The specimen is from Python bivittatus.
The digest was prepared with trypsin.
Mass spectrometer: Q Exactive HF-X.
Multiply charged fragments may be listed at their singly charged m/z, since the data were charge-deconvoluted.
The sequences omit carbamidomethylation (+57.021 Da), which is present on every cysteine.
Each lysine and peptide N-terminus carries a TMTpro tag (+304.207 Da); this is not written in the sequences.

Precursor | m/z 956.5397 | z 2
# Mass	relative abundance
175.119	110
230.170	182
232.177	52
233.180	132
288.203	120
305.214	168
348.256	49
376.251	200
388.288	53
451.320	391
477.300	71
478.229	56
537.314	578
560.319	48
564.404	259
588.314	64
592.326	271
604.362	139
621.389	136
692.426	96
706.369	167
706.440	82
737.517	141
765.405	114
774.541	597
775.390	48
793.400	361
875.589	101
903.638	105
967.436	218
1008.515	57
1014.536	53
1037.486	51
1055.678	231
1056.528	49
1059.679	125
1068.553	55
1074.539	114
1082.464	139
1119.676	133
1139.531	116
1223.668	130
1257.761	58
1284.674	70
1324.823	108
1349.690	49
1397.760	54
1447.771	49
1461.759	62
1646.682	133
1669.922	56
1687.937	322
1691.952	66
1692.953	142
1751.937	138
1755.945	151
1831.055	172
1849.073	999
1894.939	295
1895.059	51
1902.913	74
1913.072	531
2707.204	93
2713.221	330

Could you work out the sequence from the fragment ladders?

Neutral mass 1911.065 Da (precursor m/z 956.5397, 2+).

y ladder as read from the C-terminus, with water plus a proton (19.018) as the base:
y1 451.320: +432.302 = K(+304.21)
y2 564.404: +113.084 = L/I
y4 774.541: +210.137 = a mass that would fit L/I + P
y5 875.589: +101.048 = T
y7 1119.676: +244.087 = a mass that would fit D + E, or M(+15.99) + P
Remainder from the last y ion to MH+: 792.40 = a gap of unknown composition

b ions in order from the N-terminus, measured from a proton (1.007):
b1 376.251: +375.244 = A with the terminal +304.21
b2 477.300: +101.049 = T
b3 592.326: +115.026 = D
b4 706.369: +114.043 = N
b5 793.400: +87.031 = S
b7 1037.486: +244.086 = a mass that would fit D + E, or M(+15.99) + P
b 1461.759: +424.273 = a gap of unknown composition
Interval from the last b ion to the full peptide (MH+ less H2O): 432.30 = K(+304.21)

Reading, N- to C-terminus: ATDNS<gap 244.086>T<gap 210.137>LK (unresolved stretches are given as masses). Read L as L or I.

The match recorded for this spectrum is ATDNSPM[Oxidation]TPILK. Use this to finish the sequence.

- PM[Oxidation]: calculated 244.088, observed 244.086
- PI: calculated 210.137, observed 210.137
Its calculated mass is 1911.063 Da, and the precursor gives 1911.065.

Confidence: very strong
Ions assigned:
451.320	y1 +K
564.404	y2 +L
774.541	y4 +PI
875.589	y5 +T
1119.676	y7 +PM[Oxidation]
376.251	b1 +A
477.300	b2 +T
592.326	b3 +D
706.369	b4 +N
793.400	b5 +S
1037.486	b7 +PM[Oxidation]
1461.759	b11
1055.678	y7-CH4SO
775.390	b5-H2O
1074.539	b8-CH4SO
1284.674	b10-CH4SO
1397.760	b11-CH4SO
348.256	a1
765.405	a5
305.214	tag ion